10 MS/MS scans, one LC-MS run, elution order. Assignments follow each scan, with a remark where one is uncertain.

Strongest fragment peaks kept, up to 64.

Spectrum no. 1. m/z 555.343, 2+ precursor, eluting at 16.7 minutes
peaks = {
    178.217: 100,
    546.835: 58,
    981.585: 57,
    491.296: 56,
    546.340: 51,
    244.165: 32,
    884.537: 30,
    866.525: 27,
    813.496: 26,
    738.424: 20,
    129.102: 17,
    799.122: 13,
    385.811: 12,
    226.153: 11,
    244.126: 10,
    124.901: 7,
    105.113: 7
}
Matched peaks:
  244.165 y2
  813.496 y7
  884.537 y8
  981.585 y9
  491.296 y9^2
  226.153 b2
  738.424 b7
  866.525 b8
  129.102 y1-18
  546.340 parent-18^2
  546.835 parent-17^2
Assignment: KPAGAAK(gg)KPK [90%]; else KPAGAAKK(gg)PK [5%]
Chemical formula: C49H88N16O13 | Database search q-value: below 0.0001 | Order not fixed by the main ion series: G4-K7, P9-K10

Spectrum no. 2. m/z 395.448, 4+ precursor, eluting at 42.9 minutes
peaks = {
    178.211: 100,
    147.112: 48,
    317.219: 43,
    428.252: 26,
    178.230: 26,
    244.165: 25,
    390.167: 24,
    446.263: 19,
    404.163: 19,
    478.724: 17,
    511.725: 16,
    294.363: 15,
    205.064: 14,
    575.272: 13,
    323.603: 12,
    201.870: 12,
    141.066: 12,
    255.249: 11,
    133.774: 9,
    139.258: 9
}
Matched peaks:
  147.112 y1
  317.219 y3
  446.263 y4
  205.064 b2
  404.163 b8^2
  428.252 y4-18
  141.066 b2-64
Assignment: GM(ox)AEGHHAVNIEGLK [90%]
Chemical formula: C66H107N21O22S | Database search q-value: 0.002 | Order not fixed by the main ion series: G1-M2, A3-A8, V9-I11, G13-L14

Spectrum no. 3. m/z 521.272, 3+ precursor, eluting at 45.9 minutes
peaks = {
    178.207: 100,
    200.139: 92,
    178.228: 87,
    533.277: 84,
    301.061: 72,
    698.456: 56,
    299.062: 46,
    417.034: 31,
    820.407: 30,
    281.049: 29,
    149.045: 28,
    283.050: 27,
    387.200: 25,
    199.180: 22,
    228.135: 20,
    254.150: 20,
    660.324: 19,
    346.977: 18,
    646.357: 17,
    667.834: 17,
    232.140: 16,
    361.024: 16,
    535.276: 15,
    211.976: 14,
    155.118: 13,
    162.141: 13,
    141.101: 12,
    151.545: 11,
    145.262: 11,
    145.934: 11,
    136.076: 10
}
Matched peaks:
  533.277 y5
  646.357 y6
  820.407 y8
  667.834 y12^2
  228.135 b2
  200.139 a2
  387.200 internal SGK(gg)
Assignment: NISGK(gg)QSSLPAMSK [90%]
Chemical formula: C64H112N20O23S | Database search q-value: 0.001 | Order not fixed by the main ion series: N1-I2, S3-Q6, P10-K14

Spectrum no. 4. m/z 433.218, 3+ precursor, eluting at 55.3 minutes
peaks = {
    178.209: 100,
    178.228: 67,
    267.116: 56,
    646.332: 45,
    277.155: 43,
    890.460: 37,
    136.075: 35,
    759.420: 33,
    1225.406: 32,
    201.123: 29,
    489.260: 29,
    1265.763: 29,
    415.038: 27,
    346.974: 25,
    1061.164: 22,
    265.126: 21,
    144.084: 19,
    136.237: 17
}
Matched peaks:
  646.332 y4
  759.420 y5
  890.460 y6
  267.116 a2
  136.075 Imm-Y
Assignment: MYLMLDNK(gg)R [90%]
Chemical formula: C55H92N16O16S2 | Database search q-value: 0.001 | Order not fixed by the main ion series: M1-L3, D6-R9

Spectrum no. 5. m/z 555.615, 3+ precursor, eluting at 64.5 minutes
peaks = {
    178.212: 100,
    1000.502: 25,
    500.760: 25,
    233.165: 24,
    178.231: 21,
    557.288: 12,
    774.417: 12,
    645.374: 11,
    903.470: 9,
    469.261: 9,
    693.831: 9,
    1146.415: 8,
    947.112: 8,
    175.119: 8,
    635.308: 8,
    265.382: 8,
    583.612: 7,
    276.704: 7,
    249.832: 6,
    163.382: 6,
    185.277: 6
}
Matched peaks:
  175.119 y1
  645.374 y4
  774.417 y5
  903.470 y6
  1000.502 y7
  500.760 y7^2
  693.831 y10-18^2
  233.165 a2
Assignment: FIQFEPEEDIK(gg)R [90%]
Chemical formula: C75H113N19O24 | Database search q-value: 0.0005 | Order not fixed by the main ion series: F1-E5, D9-K11

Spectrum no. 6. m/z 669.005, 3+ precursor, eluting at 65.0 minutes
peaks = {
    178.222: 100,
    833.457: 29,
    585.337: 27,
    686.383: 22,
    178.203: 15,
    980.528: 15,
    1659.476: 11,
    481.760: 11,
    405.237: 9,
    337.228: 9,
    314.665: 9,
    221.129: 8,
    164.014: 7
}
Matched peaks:
  585.337 y5
  686.383 y6
  833.457 y7
  980.528 y8
  481.760 y8-18^2
Assignment: STK(gg)TGTAYTFFTPNNIK [90%]
Chemical formula: C90H137N23O29 | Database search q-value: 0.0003 | Order not fixed by the main ion series: S1-T9, P13-K17

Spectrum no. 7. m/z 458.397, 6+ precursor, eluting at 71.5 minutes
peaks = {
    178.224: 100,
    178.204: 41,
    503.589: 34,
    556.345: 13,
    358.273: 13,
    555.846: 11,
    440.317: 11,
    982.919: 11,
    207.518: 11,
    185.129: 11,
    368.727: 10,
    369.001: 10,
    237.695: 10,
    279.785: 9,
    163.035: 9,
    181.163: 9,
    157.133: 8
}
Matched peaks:
  368.727 y5^2
  185.129 b2
  157.133 a2
Assignment: LAYMPHTFFIGDHANM(ox)FPHLK(gg)K [35%]; else LAYM(ox)PHTFFIGDHANMFPHLK(gg)K [25%]; else another sequence or form [40%]

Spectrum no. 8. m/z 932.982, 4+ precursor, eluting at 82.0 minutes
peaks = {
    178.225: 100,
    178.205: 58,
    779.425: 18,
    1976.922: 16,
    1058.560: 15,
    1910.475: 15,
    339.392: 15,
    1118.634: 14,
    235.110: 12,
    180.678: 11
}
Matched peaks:
  1118.634 y10
  779.425 y13^2
  1058.560 y18^2
  235.110 b2
Assignment: AYAPEQLQK(gg)QDNLTIDTQYYLAQQIHPVVAR [60%]; else another sequence or form [40%]

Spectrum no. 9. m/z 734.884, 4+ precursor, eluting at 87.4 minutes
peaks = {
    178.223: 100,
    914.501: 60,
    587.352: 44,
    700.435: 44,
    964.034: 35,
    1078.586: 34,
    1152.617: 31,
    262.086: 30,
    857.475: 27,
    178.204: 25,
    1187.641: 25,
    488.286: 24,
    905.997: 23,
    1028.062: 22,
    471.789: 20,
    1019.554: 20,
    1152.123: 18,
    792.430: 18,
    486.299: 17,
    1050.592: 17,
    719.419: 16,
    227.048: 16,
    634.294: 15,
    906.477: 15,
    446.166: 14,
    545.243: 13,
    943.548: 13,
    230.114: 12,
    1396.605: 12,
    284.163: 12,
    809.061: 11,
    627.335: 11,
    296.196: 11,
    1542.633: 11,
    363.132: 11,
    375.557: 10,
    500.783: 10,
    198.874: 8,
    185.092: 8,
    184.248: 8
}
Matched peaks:
  488.286 y4
  587.352 y5
  700.435 y6
  471.789 y7^2
  857.475 y15^2
  914.501 y16^2
  964.034 y17^2
  1028.062 y18^2
  1078.586 y19^2
  1152.123 y20^2
  1187.641 y21^2
  262.086 b2
  363.132 b3
  1019.554 y18-17^2
  446.166 b4-18
  545.243 b5-18
  230.114 internal TQ
  1152.617 y20^2+i
Assignment: TC(cam)TTVAFTQVNSEDKGALAK(gg)LVEAIR [95%]
Chemical formula: C125H210N36O43S | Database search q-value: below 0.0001 | Order not fixed by the main ion series: T1-C2, T4-V5, S12-A19, E23-R26

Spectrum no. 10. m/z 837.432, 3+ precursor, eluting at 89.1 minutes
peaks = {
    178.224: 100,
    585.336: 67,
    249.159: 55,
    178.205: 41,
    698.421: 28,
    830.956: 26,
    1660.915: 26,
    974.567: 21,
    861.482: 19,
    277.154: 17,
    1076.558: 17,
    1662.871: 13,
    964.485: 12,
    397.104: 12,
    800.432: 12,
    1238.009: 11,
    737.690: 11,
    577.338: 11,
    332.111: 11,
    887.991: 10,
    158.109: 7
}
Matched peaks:
  585.336 y5
  698.421 y6
  861.482 y7
  974.567 y8
  1660.915 y13
  830.956 y13^2
  277.154 b2
  249.159 a2
  332.111 internal SED
  800.432 internal PAEFK(gg)L
Assignment: LYSEDELPAEFK(gg)LYLPVQNK [90%]
Chemical formula: C116H176N26O36 | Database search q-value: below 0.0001 | Order not fixed by the main ion series: L1-Y2, S3-L7, P8-K12, P16-K20

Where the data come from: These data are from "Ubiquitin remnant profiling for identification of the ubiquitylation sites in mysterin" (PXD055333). Taxonomy: Homo sapiens. Recorded for this sample: strain: HEK293T; material: cells; extract: K-ε-GG ubiquitin remnant peptide enrichment. Cleaved with trypsin. Acquired on Orbitrap Fusion Lumos with HCD.